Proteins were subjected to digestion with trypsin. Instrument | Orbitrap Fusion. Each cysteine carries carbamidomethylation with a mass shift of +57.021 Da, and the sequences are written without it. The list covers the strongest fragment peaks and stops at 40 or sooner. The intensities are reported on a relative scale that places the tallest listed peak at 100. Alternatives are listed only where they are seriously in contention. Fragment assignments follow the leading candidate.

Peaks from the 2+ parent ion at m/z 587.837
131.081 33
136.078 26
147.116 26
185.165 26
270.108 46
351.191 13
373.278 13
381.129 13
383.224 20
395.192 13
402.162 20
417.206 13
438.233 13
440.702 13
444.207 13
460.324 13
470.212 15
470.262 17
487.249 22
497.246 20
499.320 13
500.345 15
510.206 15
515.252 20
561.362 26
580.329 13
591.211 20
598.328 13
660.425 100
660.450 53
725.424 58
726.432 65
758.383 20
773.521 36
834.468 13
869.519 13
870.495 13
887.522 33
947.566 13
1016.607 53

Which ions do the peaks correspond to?
660.43 y6, 1016.61 y9, 270.11 b3-18, 773.52 y7, 131.08 a2, 561.36 y5, 487.25 a5, 402.16 b4, 515.25 b5, 373.28 y3, 444.21 internal SENI

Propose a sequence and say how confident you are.
- ASENIVTSILK (99%)